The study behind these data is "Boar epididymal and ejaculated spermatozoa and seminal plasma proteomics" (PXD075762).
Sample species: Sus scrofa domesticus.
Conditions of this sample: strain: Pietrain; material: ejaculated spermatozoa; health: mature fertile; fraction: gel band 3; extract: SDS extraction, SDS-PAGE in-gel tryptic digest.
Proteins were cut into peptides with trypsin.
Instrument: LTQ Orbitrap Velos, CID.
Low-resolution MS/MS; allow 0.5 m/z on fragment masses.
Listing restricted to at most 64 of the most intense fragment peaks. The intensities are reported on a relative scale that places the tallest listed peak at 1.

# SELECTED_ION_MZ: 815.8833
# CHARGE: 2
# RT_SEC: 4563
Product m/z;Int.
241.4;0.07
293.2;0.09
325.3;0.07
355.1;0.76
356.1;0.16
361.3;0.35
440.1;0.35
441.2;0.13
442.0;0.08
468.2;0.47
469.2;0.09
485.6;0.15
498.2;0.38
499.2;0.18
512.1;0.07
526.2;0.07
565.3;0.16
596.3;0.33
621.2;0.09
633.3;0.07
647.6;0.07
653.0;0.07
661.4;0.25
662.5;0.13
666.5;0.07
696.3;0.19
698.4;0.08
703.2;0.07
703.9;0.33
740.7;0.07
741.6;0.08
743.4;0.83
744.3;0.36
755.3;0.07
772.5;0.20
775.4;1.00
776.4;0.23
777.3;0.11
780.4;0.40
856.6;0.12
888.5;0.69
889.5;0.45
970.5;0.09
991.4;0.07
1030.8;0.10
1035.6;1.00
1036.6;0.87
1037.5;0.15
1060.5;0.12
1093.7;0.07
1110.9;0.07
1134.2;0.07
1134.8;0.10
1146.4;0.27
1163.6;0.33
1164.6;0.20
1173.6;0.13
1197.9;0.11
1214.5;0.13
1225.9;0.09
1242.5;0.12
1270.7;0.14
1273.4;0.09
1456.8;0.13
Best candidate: C(pyrocam)PNLQFINYHWR - 0.75
Measured neutral mass: 1629.752 Da
Fragment assignments: 355.1 (b3), 356.1 (b3 iso1), 361.3 (y2), 468.2 (b4), 469.2 (b4 iso1), 498.2 (y3), 596.3 (b5), 661.4 (y4), 662.5 (y4 iso1), 743.4 (b6), 744.3 (b6 iso1), 775.4 (y5), 776.4 (y5 iso1), 888.5 (y6), 889.5 (y6 iso1), 970.5 (b8), 1035.6 (y7), 1163.6 (y8), 1164.6 (y8 iso1), 1270.7 (b10), 1456.8 (b11)